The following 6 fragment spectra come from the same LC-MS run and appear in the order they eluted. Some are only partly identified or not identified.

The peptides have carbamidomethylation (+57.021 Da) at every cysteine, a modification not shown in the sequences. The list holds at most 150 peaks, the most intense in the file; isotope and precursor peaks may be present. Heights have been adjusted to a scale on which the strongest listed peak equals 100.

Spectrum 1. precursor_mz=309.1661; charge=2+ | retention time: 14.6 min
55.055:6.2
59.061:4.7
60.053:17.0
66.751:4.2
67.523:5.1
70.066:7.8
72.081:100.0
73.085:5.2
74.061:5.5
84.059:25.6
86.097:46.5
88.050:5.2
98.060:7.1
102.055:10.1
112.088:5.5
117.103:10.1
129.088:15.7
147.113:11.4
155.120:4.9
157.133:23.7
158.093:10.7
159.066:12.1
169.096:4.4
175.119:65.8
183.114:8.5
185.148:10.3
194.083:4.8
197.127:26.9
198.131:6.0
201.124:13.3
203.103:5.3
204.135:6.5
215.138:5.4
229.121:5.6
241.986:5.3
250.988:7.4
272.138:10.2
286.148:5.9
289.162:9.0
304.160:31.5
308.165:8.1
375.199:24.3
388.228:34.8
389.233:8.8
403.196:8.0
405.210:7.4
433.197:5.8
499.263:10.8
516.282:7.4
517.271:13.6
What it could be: no reliable match

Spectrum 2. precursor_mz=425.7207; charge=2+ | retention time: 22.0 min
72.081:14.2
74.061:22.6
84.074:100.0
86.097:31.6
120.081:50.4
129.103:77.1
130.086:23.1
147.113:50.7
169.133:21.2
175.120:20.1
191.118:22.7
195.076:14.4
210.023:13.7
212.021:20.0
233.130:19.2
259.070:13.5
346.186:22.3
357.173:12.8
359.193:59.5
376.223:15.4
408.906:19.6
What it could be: unknown

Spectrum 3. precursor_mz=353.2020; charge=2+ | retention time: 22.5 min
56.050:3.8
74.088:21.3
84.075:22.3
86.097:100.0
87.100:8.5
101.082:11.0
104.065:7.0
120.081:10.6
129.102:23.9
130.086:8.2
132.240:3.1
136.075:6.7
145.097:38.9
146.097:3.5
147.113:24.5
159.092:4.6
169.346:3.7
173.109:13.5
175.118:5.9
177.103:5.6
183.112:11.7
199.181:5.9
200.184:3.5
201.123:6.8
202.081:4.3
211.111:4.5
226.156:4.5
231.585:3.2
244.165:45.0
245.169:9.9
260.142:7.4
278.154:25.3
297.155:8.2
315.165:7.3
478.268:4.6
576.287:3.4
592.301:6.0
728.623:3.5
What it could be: unassigned

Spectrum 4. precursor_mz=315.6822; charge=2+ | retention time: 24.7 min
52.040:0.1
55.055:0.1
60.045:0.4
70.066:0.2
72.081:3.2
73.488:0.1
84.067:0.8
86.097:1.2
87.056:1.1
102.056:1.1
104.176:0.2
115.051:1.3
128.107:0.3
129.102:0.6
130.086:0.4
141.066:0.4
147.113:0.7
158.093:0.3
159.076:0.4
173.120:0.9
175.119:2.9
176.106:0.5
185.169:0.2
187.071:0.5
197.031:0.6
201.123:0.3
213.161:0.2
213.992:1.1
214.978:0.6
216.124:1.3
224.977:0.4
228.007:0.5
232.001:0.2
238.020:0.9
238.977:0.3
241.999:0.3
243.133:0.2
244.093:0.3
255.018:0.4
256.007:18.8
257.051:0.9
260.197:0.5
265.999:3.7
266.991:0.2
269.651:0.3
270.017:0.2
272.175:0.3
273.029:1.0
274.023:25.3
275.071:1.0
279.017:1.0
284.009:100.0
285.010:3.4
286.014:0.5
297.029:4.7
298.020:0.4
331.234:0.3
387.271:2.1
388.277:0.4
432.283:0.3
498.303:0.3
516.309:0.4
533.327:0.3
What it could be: no peptide assigned

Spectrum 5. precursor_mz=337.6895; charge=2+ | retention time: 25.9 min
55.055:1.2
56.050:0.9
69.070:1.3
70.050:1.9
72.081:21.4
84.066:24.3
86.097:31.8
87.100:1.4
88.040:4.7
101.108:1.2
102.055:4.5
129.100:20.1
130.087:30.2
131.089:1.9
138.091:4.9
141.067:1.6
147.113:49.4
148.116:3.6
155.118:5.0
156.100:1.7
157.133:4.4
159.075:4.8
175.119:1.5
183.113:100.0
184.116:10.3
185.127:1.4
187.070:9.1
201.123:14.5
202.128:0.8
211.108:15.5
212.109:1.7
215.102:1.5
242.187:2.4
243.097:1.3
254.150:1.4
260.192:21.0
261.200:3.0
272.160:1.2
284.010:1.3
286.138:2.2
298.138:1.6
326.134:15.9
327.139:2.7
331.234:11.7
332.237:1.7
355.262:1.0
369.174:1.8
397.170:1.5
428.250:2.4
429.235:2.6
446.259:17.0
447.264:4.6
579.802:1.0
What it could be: unidentified

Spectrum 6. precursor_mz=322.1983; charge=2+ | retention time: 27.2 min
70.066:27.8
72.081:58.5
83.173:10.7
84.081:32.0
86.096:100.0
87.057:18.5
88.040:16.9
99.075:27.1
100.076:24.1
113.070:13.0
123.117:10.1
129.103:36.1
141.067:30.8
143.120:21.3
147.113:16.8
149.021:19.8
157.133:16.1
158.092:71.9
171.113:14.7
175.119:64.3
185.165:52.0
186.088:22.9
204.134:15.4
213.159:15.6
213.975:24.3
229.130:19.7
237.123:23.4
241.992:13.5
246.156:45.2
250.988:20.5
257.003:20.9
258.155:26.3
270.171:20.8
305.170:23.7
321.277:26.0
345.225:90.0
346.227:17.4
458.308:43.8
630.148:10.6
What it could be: unknown

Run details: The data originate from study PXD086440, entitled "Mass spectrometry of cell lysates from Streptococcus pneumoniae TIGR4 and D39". The study covers Streptococcus pneumoniae TIGR4 and Streptococcus pneumoniae D39. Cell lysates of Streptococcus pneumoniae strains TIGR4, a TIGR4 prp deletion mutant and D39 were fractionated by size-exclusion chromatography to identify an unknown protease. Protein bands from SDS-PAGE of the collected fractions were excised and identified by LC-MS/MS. Conditions of this sample: strain: D39; genotype: wild type; material: cell lysate; extract: size-exclusion fractions 4-5, >10 kDa, SDS-PAGE band. Proteolysis: trypsin. Run on Q Exactive HF.